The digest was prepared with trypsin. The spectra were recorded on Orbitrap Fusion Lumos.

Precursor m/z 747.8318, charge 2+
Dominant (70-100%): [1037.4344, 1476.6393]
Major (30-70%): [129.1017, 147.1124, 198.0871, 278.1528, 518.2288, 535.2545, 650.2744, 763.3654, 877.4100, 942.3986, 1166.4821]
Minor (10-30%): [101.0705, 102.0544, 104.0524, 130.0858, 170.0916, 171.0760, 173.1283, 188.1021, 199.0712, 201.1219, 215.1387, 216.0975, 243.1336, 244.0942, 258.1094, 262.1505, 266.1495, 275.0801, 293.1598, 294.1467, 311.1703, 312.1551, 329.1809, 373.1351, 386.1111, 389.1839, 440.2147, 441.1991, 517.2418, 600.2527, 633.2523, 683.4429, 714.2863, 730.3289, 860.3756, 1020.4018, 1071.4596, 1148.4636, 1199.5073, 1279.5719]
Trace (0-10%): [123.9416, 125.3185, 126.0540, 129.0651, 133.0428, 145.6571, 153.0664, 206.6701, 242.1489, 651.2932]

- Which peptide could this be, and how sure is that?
  QSLEC[+57.0215]NLDQEMK - confident

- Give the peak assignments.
  1037.43 [y8] | 877.41 [y7] | 147.11 [y1] | 278.15 [y2] | 650.27 [y5] | 763.37 [y6] | 942.40 [b8-H2O] | 1166.48 [y9] | 198.09 [b2-H2O] | 518.23 [y4-NH3] | 535.25 [y4] | 129.10 [y1-H2O] | 130.09 [y1-NH3] | 311.17 [b3-H2O] | 440.21 [b4-H2O] | 441.20 [b4-NH3] | 201.12 [SL internal] | 188.10 [a2] | 243.13 [LE internal] | 389.18 [y3-H2O] | 216.10 [b2] | 312.16 [b3-NH3] | 275.08 [C[+57.0215]N internal] | 101.07 [a1] | 1020.40 [y8-NH3] | 329.18 [b3] | 102.05 [imm(E)] | 1279.57 [y10] | 714.29 [b6-H2O] | 173.13 [SL-CO internal] | 1199.51 [b10-H2O] | 199.07 [b2-NH3] | 215.14 [LE-CO internal] | 860.38 [y7-NH3] | 258.11 [QE internal] | 517.24 [y4-H2O] | 373.14 [DQE internal] | 104.05 [imm(M)] | 633.25 [y5-NH3] | 1148.46 [y9-H2O] | 244.09 [DQ internal] | 133.04 [imm(C(cam))]

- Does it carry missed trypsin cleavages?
  No missed sites.

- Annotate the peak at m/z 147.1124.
  The ion at m/z 147.1124 is y1, corresponding to the last residue (K), charge 1+.